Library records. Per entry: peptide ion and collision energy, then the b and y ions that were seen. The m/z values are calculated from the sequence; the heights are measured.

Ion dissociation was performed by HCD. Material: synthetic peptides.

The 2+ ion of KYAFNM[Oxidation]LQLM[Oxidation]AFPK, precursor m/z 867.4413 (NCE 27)
- 147.113,7 <y1>
- 244.166,100 <y2>
- 292.166,4 <b2>
- 363.203,12 <b3>
- 391.234,13 <y3>
- 462.271,12 <y4>
- 609.307,10 <y5>
- 636.809,12 <b10++>
- 672.328,13 <b11++>
- 721.862,5 <y12++>
- 722.391,6 <y6>
- 850.449,13 <y7>
- 963.533,16 <y8>
- 1224.612,12 <y10>
- 1343.649,5 <b11>
- 1371.680,13 <y11>
- 1442.717,6 <y12>
- 1490.717,22 <b12>

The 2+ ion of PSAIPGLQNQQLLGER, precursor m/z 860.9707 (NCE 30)
- 175.119,11 <y1>
- 185.092,11 <b2>
- 256.129,96 <b3>
- 361.183,10 <y3>
- 369.213,29 <b4>
- 466.266,3 <b5>
- 474.267,5 <y4>
- 523.287,3 <b6>
- 587.351,5 <y5>
- 676.868,56 <y12++>
- 715.410,3 <y6>
- 733.410,4 <y13++>
- 843.468,7 <y7>
- 957.511,10 <y8>
- 1085.570,8 <y9>
- 1255.675,6 <y11>
- 1352.728,100 <y12>

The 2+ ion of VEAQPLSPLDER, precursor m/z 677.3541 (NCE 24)
- 175.119,1 <y1>
- 229.118,35 <b2>
- 300.155,15 <b3>
- 304.162,7 <y2>
- 358.682,1 <y6++>
- 415.224,1 <y7++>
- 419.188,1 <y3>
- 428.214,29 <b4>
- 463.751,21 <y8++>
- 525.267,1 <b5>
- 527.780,4 <y9++>
- 532.273,1 <y4>
- 563.299,3 <y10++>
- 627.820,1 <y11++>
- 629.325,14 <y5>
- 638.351,3 <b6>
- 716.357,11 <y6>
- 725.383,3 <b7>
- 822.436,1 <b8>
- 829.441,4 <y7>
- 926.494,100 <y8>
- 935.520,1 <b9>
- 1050.547,1 <b10>
- 1054.553,3 <y9>
- 1125.590,7 <y10>
- 1179.589,1 <b11>
- 1254.632,1 <y11>

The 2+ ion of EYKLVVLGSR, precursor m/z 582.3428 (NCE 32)
- 175.119,5 <y1>
- 262.151,2 <y2>
- 293.113,3 <b2>
- 319.172,16 <y3>
- 421.208,4 <b3>
- 432.257,27 <y4>
- 436.290,26 <y8++>
- 517.821,6 <y9++>
- 531.325,65 <y5>
- 534.292,16 <b4>
- 630.393,100 <y6>
- 633.361,4 <b5>
- 732.429,1 <b6>
- 743.477,91 <y7>
- 845.513,1 <b7>
- 871.572,20 <y8>
- 1034.636,1 <y9>

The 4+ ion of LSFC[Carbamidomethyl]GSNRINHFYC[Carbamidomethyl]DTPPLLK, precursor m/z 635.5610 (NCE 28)
- 147.113,14 <y1>
- 187.144,4 <y3++>
- 201.123,31 <b2>
- 260.197,9 <y2>
- 284.197,5 <y5++>
- 373.281,1 <y3>
- 470.334,3 <y4>
- 567.386,15 <y5>
- 627.315,9 <y10++>
- 629.989,7 <y15+++>
- 668.434,10 <y6>
- 678.007,14 <y17+++>
- 695.845,3 <y11++>
- 731.351,31 <y18+++>
- 780.374,83 <y19+++>
- 783.461,6 <y7>
- 798.377,3 <b20+++>
- 809.384,100 <y20+++>
- 922.420,2 <b8>
- 943.492,8 <y8>
- 944.480,5 <y15++>
- 986.925,3 <b16++>
- 1016.507,6 <y17++>
- 1096.522,3 <y18++>
- 1106.555,10 <y9>
- 1140.520,2 <b19++>

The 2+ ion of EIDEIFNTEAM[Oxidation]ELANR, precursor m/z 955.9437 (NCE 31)
- 175.119,17 <y1>
- 243.134,27 <b2>
- 289.162,21 <y2>
- 358.161,69 <b3>
- 360.199,39 <y3>
- 473.283,30 <y4>
- 487.203,100 <b4>
- 600.288,16 <b5>
- 602.326,21 <y5>
- 747.356,7 <b6>
- 749.361,19 <y6>
- 820.398,34 <y7>
- 949.441,32 <y8>
- 1050.488,35 <y9>
- 1162.526,2 <b10>
- 1164.531,52 <y10>
- 1311.600,79 <y11>
- 1424.684,12 <y12>

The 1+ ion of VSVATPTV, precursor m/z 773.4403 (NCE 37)
- 118.086,1 <y1>
- 187.108,45 <b2>
- 219.134,44 <y2>
- 286.176,16 <b3>
- 316.187,100 <y3>
- 357.213,9 <b4>
- 417.234,13 <y4>
- 458.261,2 <b5>
- 555.314,1 <b6>
- 656.361,1 <b7>

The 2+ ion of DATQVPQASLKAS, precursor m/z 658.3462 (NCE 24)
- 106.050,1 <y1>
- 177.087,2 <y2>
- 187.071,5 <b2>
- 288.119,8 <b3>
- 305.182,8 <y3>
- 401.227,3 <y8++>
- 416.178,24 <b4>
- 418.266,3 <y4>
- 450.761,1 <y9++>
- 505.298,5 <y5>
- 514.790,2 <y10++>
- 515.246,38 <b5>
- 565.314,10 <y11++>
- 570.306,1 <b11++>
- 576.335,3 <y6>
- 600.833,1 <y12++>
- 605.825,4 <b12++>
- 612.299,1 <b6>
- 704.394,1 <y7>
- 740.357,1 <b7>
- 801.446,100 <y8>
- 811.394,3 <b8>
- 898.427,1 <b9>
- 900.515,14 <y9>
- 1011.511,3 <b10>
- 1028.573,4 <y10>
- 1129.621,1 <y11>

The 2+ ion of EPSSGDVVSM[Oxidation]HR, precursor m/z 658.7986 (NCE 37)
- 175.119,69 <y1>
- 227.103,9 <b2>
- 312.178,45 <y2>
- 372.695,9 <y6++>
- 458.719,7 <y8++>
- 459.213,17 <y3>
- 502.235,7 <y9++>
- 545.751,7 <y10++>
- 546.245,100 <y4>
- 594.277,6 <y11++>
- 645.314,86 <y5>
- 744.382,45 <y6>
- 859.409,23 <y7>
- 916.431,40 <y8>
- 1003.463,20 <y9>
- 1090.495,28 <y10>

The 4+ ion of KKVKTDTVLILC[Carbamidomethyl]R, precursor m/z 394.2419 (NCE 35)
- 129.102,73 <b2++>
- 175.119,74 <y1>
- 224.620,4 <y3++>
- 257.197,3 <b2>
- 335.150,51 <y2>
- 356.266,6 <b3>
- 401.245,6 <b7++>
- 448.234,100 <y3>
- 450.779,21 <b8++>
- 507.321,11 <b9++>
- 561.318,36 <y4>
- 674.402,7 <y5>
- 700.435,4 <b6>
- 801.483,5 <b7>
- 900.551,10 <b8>
- 1013.635,4 <b9>

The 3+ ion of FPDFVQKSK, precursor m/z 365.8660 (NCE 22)
- 147.113,1 <y1>
- 181.624,1 <y3++>
- 234.145,4 <y2>
- 245.128,1 <b2>
- 245.653,1 <y4++>
- 295.187,1 <y5++>
- 360.155,5 <b3>
- 362.240,4 <y3>
- 368.721,3 <y6++>
- 426.235,11 <y7++>
- 431.727,1 <b7++>
- 474.761,100 <y8++>
- 490.298,7 <y4>
- 507.224,5 <b4>
- 589.367,4 <y5>
- 606.292,1 <b5>
- 734.351,1 <b6>
- 736.435,6 <y6>
- 851.462,4 <y7>
- 862.446,1 <b7>

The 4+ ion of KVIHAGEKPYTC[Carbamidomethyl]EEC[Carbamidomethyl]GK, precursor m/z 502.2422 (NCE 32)
- 147.113,73 <y1>
- 204.134,74 <y2>
- 239.660,49 <b4++>
- 341.255,29 <b3>
- 364.165,100 <y3>
- 478.314,31 <b4>
- 493.208,71 <y4>
- 555.905,90 <y14+++>
- 622.250,56 <y5>
- 626.622,20 <y16+++>
- 636.273,25 <y10++>
- 729.305,34 <y12++>
- 764.824,62 <y13++>
- 782.281,87 <y6>
- 833.353,21 <y14++>
- 883.328,48 <y7>

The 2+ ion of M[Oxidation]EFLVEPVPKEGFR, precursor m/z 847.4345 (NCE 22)
- 175.119,3 <y1>
- 277.085,15 <b2>
- 379.209,6 <y3>
- 424.154,26 <b3>
- 537.238,32 <b4>
- 635.861,4 <y11++>
- 636.306,47 <b5>
- 709.396,24 <y12++>
- 733.399,32 <y6>
- 765.349,47 <b6>
- 929.520,100 <y8>
- 961.470,13 <b8>
- 1058.563,78 <y9>
- 1157.631,31 <y10>
- 1270.715,19 <y11>